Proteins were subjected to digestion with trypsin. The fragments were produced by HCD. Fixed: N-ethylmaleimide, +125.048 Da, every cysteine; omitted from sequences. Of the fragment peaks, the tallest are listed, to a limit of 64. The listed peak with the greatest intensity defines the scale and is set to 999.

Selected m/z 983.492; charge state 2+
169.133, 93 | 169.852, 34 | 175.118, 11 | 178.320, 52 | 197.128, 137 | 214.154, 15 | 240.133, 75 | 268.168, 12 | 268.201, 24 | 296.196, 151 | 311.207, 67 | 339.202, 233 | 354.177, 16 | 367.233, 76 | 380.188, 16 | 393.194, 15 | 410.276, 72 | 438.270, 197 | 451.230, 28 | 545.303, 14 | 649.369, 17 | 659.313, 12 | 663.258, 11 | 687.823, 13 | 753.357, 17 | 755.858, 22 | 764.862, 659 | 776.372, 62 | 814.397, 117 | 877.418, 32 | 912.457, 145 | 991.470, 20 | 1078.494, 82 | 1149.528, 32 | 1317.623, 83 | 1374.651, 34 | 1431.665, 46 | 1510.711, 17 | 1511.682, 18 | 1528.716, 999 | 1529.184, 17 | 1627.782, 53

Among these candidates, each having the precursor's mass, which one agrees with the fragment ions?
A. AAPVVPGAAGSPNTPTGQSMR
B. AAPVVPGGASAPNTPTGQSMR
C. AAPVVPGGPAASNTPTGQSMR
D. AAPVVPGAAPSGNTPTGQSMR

The answer is C. b and y ions that find a matching peak: 16 for A, 19 for B, 21 for C and 16 for D.

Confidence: 99%
What each peak is:
169.13: internal PV-28
175.12: y1
197.13: internal PV
240.13: b3
296.20: internal PVV
311.21: a4
339.20: b4
367.23: internal APVV
393.19: y3
410.28: a5
438.27: b5
451.23: internal PGGPAA
649.37: b8
659.31: y13(2+)
687.82: y14(2+)
755.86: y16-18(2+)
764.86: y16(2+)
776.37: y7
814.40: y17(2+)
877.42: y8
912.46: y19(2+)
991.47: y9
1078.49: y10
1149.53: y11
1317.62: y13
1374.65: y14
1431.67: y15
1510.71: y16-18
1511.68: y16-17
1528.72: y16
1627.78: y17